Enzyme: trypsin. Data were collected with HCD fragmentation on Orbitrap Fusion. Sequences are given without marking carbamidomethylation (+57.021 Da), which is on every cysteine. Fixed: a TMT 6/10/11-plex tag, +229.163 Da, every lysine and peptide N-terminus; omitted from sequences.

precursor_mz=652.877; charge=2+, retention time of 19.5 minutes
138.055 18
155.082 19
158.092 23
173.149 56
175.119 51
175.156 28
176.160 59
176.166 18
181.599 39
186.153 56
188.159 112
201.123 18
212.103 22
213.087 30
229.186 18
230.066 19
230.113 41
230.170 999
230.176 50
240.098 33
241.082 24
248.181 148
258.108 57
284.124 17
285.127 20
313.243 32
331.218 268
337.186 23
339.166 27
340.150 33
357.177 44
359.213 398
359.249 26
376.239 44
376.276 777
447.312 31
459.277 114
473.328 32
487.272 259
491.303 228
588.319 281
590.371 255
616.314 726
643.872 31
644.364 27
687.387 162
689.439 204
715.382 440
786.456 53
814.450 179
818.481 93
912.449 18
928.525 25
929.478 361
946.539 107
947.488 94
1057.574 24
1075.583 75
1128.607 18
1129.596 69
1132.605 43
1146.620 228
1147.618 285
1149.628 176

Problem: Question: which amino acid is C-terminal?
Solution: K, that is, lysine.

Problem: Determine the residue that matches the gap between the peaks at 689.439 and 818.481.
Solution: They sit 129.042 apart, and that matches glutamate (E) (residue mass 129.043).

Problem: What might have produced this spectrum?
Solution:
#1 EQEVVDK - 99%

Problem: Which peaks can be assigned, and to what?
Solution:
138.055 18 none
155.082 19 none
158.092 23 none
173.149 56 none
175.119 51 none
175.156 28 none
176.160 59 none
176.166 18 none
181.599 39 none
186.153 56 none
188.159 112 none
201.123 18 none
212.103 22 none
213.087 30 none
229.186 18 none
230.066 19 none
230.113 41 int(QE-28)
230.170 999 whole tag
230.176 50 none
240.098 33 int(QE-18)
241.082 24 none
248.181 148 none
258.108 57 int(QE)
284.124 17 none
285.127 20 none
313.243 32 none
331.218 268 a1
337.186 23 none
339.166 27 int(QEV-18)
340.150 33 none
357.177 44 int(QEV)
359.213 398 b1
359.249 26 y1-17
376.239 44 none
376.276 777 y1
447.312 31 none
459.277 114 a2
473.328 32 none
487.272 259 b2
491.303 228 y2
588.319 281 a3
590.371 255 y3
616.314 726 b3
643.872 31 precursor-18^2
644.364 27 precursor-17^2
687.387 162 a4
689.439 204 y4
715.382 440 b4
786.456 53 a5
814.450 179 b5
818.481 93 y5
912.449 18 b6-17
928.525 25 y6-18
929.478 361 b6
946.539 107 y6
947.488 94 none
1057.574 24 none
1075.583 75 none
1128.607 18 none
1129.596 69 none
1132.605 43 none
1146.620 228 none
1147.618 285 none
1149.628 176 none